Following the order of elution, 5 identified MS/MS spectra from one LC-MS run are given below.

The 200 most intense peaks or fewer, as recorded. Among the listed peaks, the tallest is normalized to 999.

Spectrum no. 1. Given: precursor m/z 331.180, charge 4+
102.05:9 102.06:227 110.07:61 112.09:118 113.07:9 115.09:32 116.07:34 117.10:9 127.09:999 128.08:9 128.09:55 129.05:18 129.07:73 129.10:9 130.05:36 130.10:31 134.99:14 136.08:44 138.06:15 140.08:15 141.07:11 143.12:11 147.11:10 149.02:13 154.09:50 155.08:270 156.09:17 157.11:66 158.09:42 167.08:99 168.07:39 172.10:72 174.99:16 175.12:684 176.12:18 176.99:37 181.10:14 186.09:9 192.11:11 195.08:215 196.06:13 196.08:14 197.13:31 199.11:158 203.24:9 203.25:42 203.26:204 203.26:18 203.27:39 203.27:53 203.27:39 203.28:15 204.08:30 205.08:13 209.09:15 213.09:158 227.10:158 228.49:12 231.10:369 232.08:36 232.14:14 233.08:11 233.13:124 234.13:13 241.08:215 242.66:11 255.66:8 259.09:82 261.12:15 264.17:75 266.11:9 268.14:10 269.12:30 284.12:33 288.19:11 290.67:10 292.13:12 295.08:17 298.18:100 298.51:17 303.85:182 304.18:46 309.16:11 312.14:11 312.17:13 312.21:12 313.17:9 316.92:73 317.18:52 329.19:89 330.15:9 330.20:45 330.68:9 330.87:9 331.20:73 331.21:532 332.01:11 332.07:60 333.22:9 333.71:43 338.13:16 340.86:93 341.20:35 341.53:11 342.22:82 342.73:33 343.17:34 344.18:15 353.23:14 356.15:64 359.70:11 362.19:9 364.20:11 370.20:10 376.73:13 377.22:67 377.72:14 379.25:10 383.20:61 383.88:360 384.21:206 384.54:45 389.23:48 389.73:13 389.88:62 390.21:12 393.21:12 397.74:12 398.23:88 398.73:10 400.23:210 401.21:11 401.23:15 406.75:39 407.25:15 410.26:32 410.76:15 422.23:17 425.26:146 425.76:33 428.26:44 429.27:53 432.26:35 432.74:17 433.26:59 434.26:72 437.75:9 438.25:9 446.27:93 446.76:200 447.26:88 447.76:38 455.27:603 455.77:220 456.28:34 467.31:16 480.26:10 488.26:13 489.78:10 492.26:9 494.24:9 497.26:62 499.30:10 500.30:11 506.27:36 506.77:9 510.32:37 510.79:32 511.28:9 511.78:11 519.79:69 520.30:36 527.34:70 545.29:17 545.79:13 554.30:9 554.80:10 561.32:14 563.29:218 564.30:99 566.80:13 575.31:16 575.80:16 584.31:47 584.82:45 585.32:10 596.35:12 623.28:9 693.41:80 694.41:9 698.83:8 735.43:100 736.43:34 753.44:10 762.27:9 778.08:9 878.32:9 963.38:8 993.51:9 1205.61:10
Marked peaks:
102.06 → immonium E
112.09 → immonium R-NH3
127.09 → a(2)
128.09 → a(2) M+1
155.08 → b(2)
156.09 → b(2) M+1
157.11 → y(1)-H2O
158.09 → y(1)-NH3
175.12 → y(1)
176.12 → y(1) M+1
197.13 → int(PV)
199.11 → int(PE-CO)
209.09 → int(PE-H2O)
227.10 → int(PE)
228.49 → y(5)(3+)
231.10 → int(EE-CO)
241.08 → int(EE-H2O)
255.66 → y(4)-NH3(2+)
259.09 → int(EE)
264.17 → y(4)(2+)
266.11 → b(3)-H2O
284.12 → b(3)
303.85 → y(7)(3+)
304.18 → y(7)(3+) M+1
316.92 → y(10)(4+)
317.18 → y(10)(4+) M+1
333.71 → y(5)-NH3(2+)
338.13 → int(PEE-H2O)
342.22 → y(5)(2+)
342.73 → y(5)(2+) M+1
353.23 → int(RPV)
356.15 → int(PEE)
383.20 → b(10)(3+)
389.88 → y(9)(3+)
390.21 → y(9)(3+) M+1
397.74 → y(6)-H2O(2+)
398.23 → y(6)-NH3(2+)
398.73 → y(6)-NH3(2+) M+1
406.75 → y(6)(2+)
407.25 → y(6)(2+) M+1
422.23 → y(10)(3+)
446.27 → y(7)-H2O(2+)
446.76 → y(7)-NH3(2+)
447.26 → y(7)-NH3(2+) M+1
447.76 → y(7)-NH3(2+) M+2
455.27 → y(7)(2+)
455.77 → y(7)(2+) M+1
456.28 → y(7)(2+) M+2
480.26 → int(PERP)
510.32 → y(4)-NH3
510.79 → y(8)-H2O(2+)
511.28 → y(8)-NH3(2+)
511.78 → y(8)-NH3(2+) M+1
519.79 → y(8)(2+)
520.30 → y(8)(2+) M+1
527.34 → y(4)
575.31 → y(9)-H2O(2+)
575.80 → y(9)-NH3(2+)
584.31 → y(9)(2+)
584.82 → y(9)(2+) M+1
585.32 → y(9)(2+) M+2
735.43 → int(PERPVR)
736.43 → int(PERPVR) M+1
Best match: GPEEPERPVRR 0.99
Order not fixed by the main ion series: P8-R10

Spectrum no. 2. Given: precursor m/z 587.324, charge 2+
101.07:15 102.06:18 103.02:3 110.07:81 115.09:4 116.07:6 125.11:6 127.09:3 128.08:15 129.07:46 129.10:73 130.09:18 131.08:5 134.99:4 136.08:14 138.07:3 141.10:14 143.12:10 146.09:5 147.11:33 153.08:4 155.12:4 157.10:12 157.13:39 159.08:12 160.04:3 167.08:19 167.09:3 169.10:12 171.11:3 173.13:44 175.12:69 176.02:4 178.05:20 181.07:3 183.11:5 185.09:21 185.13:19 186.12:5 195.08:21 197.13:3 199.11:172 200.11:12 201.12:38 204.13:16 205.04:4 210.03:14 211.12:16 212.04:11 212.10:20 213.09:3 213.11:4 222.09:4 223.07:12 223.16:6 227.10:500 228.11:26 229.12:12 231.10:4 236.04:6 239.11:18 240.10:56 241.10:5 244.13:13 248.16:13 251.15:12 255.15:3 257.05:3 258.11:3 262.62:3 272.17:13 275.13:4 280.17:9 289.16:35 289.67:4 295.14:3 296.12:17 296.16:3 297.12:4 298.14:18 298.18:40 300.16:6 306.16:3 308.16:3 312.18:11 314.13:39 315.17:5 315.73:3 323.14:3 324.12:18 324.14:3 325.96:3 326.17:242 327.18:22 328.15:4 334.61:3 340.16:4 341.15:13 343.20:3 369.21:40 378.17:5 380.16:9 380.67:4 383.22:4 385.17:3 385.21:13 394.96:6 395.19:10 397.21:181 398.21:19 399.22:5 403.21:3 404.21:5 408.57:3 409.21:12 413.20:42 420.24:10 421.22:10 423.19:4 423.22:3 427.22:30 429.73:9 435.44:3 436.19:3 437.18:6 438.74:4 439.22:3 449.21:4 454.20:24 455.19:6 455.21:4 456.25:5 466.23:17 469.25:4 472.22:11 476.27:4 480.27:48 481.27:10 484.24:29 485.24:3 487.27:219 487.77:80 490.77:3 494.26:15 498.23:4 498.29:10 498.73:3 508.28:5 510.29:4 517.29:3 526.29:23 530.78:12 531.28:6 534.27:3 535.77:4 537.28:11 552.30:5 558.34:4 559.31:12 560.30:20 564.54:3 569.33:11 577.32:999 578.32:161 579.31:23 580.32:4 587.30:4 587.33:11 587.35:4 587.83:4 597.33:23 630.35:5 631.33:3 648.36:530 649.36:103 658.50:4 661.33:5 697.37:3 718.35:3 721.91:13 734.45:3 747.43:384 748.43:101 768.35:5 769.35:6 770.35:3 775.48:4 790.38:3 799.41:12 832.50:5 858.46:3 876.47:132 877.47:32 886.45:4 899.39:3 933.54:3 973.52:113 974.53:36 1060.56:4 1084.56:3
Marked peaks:
102.06 → immonium E
110.07 → immonium H
141.10 → int(AP-CO)
143.12 → int(VA-CO)
157.10 → int(SP-CO)
167.08 → int(SP-H2O)
169.10 → int(AP)
171.11 → int(VA)
173.13 → a(2)
175.12 → y(1)
183.11 → b(2)-H2O
185.09 → int(SP)
199.11 → int(PE-CO)
200.11 → int(PE-CO) M+1
201.12 → b(2)
227.10 → int(PE)
228.11 → int(PE) M+1
229.12 → int(EV)
280.17 → b(3)-H2O
289.16 → y(5)(2+)
289.67 → y(5)(2+) M+1
296.12 → int(SPE-H2O)
298.18 → b(3)
300.16 → int(EVA)
306.16 → int(PAH)
308.16 → int(PEV-H2O)
312.18 → y(2)
314.13 → int(SPE)
326.17 → int(PEV)
327.18 → int(PEV) M+1
383.22 → y(3)
397.21 → int(PEVA)
398.21 → int(PEVA) M+1
399.22 → a(4)
403.21 → int(PPAH)
409.21 → b(4)-H2O
413.20 → int(SPEV)
427.22 → b(4)
429.73 → y(8)-H2O(2+)
438.74 → y(8)(2+)
480.27 → y(4)
481.27 → y(4) M+1
487.27 → y(9)(2+)
487.77 → y(9)(2+) M+1
494.26 → int(PEVAP)
498.29 → a(5)
508.28 → b(5)-H2O
526.29 → b(5)
530.78 → y(10)(2+)
531.28 → y(10)(2+) M+1
560.30 → y(5)-NH3
569.33 → a(6)
577.32 → y(5)
578.32 → y(5) M+1
579.31 → b(6)-H2O
580.32 → b(6)-H2O M+1
587.33 → parent(2+)
587.83 → parent(2+) M+1
597.33 → b(6)
631.33 → y(6)-NH3
648.36 → y(6)
649.36 → y(6) M+1
747.43 → y(7)
748.43 → y(7) M+1
858.46 → y(8)-H2O
876.47 → y(8)
877.47 → y(8) M+1
973.52 → y(9)
974.53 → y(9) M+1
1060.56 → y(10)
Best match: LSPEVAPPAHR 0.99
Order not fixed by the main ion series: none

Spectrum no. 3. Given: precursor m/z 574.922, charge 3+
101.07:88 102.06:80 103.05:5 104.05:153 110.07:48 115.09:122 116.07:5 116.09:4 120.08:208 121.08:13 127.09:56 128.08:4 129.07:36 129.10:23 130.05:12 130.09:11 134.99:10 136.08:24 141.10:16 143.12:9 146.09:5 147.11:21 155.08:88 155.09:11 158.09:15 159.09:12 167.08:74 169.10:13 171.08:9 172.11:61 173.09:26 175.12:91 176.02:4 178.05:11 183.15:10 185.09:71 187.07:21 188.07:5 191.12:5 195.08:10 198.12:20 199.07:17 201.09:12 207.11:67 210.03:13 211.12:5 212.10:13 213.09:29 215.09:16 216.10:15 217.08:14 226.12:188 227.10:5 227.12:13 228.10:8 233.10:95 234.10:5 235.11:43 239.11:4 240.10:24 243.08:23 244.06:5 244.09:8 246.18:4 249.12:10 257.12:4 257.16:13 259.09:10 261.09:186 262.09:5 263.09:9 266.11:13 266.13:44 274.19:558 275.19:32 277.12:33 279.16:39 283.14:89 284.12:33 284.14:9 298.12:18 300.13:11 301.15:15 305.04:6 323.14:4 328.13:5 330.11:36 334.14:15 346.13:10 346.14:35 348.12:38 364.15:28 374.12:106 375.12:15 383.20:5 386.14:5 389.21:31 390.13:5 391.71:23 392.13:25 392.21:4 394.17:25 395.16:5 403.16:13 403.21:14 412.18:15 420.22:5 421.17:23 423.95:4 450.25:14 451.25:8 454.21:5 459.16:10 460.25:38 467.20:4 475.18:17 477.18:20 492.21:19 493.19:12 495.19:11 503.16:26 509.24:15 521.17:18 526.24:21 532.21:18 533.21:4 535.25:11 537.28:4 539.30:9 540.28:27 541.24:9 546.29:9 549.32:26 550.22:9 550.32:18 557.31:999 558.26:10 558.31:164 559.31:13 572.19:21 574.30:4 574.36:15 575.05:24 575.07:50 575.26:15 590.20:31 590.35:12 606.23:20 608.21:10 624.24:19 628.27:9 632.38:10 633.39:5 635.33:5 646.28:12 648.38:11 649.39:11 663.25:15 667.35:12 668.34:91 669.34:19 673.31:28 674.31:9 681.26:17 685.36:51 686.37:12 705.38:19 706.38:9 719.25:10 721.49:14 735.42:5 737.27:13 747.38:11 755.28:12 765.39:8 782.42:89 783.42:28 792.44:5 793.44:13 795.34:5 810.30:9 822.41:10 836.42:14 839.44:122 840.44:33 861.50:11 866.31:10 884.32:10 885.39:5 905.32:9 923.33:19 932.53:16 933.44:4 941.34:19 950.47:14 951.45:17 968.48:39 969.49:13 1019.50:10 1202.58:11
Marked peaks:
101.07 → immonium Q
102.06 → a(1)
104.05 → immonium M
120.08 → immonium F
121.08 → immonium F M+1
127.09 → int(GP-CO)
141.10 → int(PA-CO)
155.08 → int(GP)
158.09 → y(1)-NH3
169.10 → int(PA)
175.12 → y(1)
187.07 → int(EG)
188.07 → int(EG) M+1
198.12 → int(PQ-CO)
199.07 → int(ES-H2O)
207.11 → int(SF-CO)
217.08 → int(ES)
226.12 → int(PQ)
227.12 → int(PQ) M+1
233.10 → a(2)
234.10 → a(2) M+1
235.11 → int(SF)
243.08 → b(2)-H2O
249.12 → int(FE-CO)
257.16 → y(2)-NH3
261.09 → b(2)
262.09 → b(2) M+1
263.09 → int(MM)
266.11 → int(EGP-H2O)
274.19 → y(2)
275.19 → y(2) M+1
277.12 → int(FE)
279.16 → y(5)(2+)
283.14 → int(GPQ)
284.12 → int(EGP)
284.14 → int(GPQ) M+1
330.11 → int(MES-H2O)
334.14 → int(FEG)
346.14 → int(ESF-H2O)
348.12 → int(MES)
364.15 → int(ESF)
374.12 → b(3)-H2O
375.12 → b(3)-H2O M+1
383.20 → y(7)-NH3(2+)
389.21 → y(3)
391.71 → y(7)(2+)
392.13 → b(3)
392.21 → y(7)(2+) M+1
412.18 → int(EGPQ)
420.22 → y(8)(2+)
421.17 → int(SFEG)
460.25 → y(4)
493.19 → int(ESFE)
495.19 → int(MESF)
503.16 → b(4)-H2O
509.24 → int(PQPAD)
521.17 → b(4)
539.30 → y(5)-H2O
540.28 → y(5)-NH3
557.31 → y(5)
558.31 → y(5) M+1
559.31 → y(5) M+2
590.20 → b(5)-H2O
608.21 → b(5)
667.35 → y(6)-H2O
668.34 → y(6)-NH3
669.34 → y(6)-NH3 M+1
685.36 → y(6)
686.37 → y(6) M+1
737.27 → b(6)-H2O
755.28 → b(6)
765.39 → y(7)-NH3
782.42 → y(7)
783.42 → y(7) M+1
822.41 → y(8)-NH3
839.44 → y(8)
840.44 → y(8) M+1
866.31 → b(7)-H2O
884.32 → b(7)
923.33 → b(8)-H2O
941.34 → b(8)
950.47 → y(9)-H2O
951.45 → y(9)-NH3
968.48 → y(9)
969.49 → y(9) M+1
1202.58 → y(11)
Best match: EMMESFEGPQPADVR 0.99
Order not fixed by the main ion series: E1-M2

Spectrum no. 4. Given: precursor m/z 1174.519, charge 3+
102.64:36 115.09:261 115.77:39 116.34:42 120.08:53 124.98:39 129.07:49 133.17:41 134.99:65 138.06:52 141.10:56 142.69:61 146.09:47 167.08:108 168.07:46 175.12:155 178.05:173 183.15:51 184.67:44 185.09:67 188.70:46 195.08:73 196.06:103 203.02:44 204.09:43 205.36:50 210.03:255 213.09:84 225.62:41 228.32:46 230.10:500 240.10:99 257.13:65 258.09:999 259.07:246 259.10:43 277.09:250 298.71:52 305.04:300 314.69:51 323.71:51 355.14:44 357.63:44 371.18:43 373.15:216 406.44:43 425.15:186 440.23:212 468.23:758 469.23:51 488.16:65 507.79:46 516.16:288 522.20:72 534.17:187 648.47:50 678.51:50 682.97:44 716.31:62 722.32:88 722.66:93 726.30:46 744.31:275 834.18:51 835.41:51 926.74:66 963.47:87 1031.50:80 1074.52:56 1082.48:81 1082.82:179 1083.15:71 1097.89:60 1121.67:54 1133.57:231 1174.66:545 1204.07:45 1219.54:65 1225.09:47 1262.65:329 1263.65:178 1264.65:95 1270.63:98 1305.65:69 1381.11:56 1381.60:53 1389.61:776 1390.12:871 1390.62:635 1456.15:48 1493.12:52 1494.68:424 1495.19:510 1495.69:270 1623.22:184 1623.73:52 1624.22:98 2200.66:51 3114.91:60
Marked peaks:
175.12 → y(1)
213.09 → b(2)-CH4SO
259.07 → b(2)-H2O
277.09 → b(2)
355.14 → int(PC(cam)P)
371.18 → int(C(cam)PL)
468.23 → int(PC(cam)PL)
469.23 → int(PC(cam)PL) M+1
516.16 → b(4)-H2O
534.17 → b(4)
716.31 → a(6)
722.32 → y(6)
726.30 → b(6)-H2O
744.31 → b(6)
835.41 → y(7)
963.47 → y(8)
1074.52 → y(19)(2+)
1082.48 → y(28)(3+)
1082.82 → y(28)(3+) M+1
1083.15 → y(28)(3+) M+2
1133.57 → y(10)
1270.63 → y(11)
1381.11 → y(24)-NH3(2+)
1381.60 → y(24)-NH3(2+) M+1
1389.61 → y(24)(2+)
1390.12 → y(24)(2+) M+1
1390.62 → y(24)(2+) M+2
1494.68 → y(26)(2+)
1495.19 → y(26)(2+) M+1
1495.69 → y(26)(2+) M+2
1623.22 → y(28)(2+)
1623.73 → y(28)(2+) M+1
1624.22 → y(28)(2+) M+2
Best match: EM(ox)PC(cam)PLPC(cam)DEESPEAELHNHGIQINSC(cam)SVR 0.90
Order not fixed by the main ion series: E1-M2, P3-C4, P5-L6, P7-E11, S12-N19, G21-I22, N25-V29

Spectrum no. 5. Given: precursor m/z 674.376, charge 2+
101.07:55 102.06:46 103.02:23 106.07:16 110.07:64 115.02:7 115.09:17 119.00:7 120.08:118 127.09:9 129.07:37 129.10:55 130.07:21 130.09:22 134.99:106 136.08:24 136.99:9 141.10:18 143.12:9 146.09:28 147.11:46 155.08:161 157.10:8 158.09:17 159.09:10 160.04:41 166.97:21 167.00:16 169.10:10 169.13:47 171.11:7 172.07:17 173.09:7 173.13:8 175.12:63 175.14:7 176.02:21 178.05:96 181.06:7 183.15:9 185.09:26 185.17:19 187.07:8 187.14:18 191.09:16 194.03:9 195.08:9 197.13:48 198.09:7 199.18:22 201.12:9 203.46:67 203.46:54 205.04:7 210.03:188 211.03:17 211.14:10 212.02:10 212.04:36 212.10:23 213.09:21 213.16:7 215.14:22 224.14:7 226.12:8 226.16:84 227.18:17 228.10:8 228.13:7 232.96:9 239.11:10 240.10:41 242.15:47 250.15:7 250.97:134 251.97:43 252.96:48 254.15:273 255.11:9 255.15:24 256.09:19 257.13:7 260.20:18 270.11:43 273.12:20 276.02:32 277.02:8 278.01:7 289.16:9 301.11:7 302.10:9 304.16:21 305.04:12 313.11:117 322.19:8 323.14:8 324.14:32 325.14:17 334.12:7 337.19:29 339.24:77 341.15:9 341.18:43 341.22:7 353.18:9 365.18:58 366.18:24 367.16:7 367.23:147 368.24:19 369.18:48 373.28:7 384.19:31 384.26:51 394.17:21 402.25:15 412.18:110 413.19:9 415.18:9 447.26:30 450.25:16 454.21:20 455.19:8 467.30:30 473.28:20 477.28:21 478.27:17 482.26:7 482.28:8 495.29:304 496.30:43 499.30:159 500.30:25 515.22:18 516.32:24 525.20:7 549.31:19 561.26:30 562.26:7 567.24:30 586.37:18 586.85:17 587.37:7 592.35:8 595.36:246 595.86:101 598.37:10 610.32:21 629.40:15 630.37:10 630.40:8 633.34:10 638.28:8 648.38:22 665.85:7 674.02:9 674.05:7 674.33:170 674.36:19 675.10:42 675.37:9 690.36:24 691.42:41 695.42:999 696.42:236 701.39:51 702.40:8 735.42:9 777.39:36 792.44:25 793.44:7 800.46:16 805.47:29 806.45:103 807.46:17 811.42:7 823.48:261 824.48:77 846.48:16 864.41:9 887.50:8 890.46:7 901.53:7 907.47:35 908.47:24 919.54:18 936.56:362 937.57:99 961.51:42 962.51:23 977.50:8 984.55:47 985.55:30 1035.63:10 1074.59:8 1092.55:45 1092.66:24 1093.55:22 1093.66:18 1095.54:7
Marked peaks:
101.07 → immonium Q
158.09 → y(1)-NH3
175.12 → y(1)
228.10 → a(2)
228.13 → int(LGG)
254.15 → int(PGV)
255.15 → int(PGV) M+1
256.09 → b(2)
289.16 → y(3)
313.11 → b(3)
341.22 → int(VLQ)
367.23 → int(PGVL)
368.24 → int(PGVL) M+1
384.19 → a(4)
394.17 → b(4)-H2O
402.25 → y(4)
412.18 → b(4)
413.19 → b(4) M+1
482.28 → y(5)-NH3
495.29 → int(PGVLQ)
496.30 → int(PGVLQ) M+1
499.30 → y(5)
500.30 → y(5) M+1
586.85 → y(12)-NH3(2+)
592.35 → int(PGVLQP)
595.36 → y(12)(2+)
595.86 → y(12)(2+) M+1
598.37 → y(6)
695.42 → y(7)
696.42 → y(7) M+1
806.45 → y(8)-NH3
807.46 → y(8)-NH3 M+1
823.48 → y(8)
824.48 → y(8) M+1
919.54 → y(9)-NH3
936.56 → y(9)
937.57 → y(9) M+1
1035.63 → y(10)
1092.66 → y(11)
1093.66 → y(11) M+1
Best match: (carb)-DPGVLQPVPLGGR 0.99
Order not fixed by the main ion series: none

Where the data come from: The sample comes from Homo sapiens. Sample conditions: strain: U2OS; material: cells; method: Q Exactive HF; fraction: F1. Proteolysis: trypsin. Tandem mass spectra were obtained by HCD.